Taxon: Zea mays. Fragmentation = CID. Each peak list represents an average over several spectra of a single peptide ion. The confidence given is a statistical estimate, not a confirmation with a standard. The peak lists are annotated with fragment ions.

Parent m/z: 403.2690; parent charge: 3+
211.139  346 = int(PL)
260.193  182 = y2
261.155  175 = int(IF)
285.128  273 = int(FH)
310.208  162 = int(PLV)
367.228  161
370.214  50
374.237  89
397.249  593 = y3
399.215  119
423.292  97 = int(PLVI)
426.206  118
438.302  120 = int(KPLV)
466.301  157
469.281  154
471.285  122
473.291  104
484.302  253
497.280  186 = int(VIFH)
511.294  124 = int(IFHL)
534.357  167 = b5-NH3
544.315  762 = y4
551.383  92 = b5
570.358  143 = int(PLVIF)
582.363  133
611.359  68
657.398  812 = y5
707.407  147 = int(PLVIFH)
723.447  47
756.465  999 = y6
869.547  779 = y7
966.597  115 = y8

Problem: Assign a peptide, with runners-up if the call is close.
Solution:
1. LKPLVIFHLK, 0.99

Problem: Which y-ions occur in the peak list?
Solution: y2, y3, y4, y5, y6, y7 and y8.

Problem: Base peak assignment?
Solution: At m/z 756.465: y6, corresponding to the last 6 residues (VIFHLK), charge 1+.

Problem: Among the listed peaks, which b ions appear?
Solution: b5.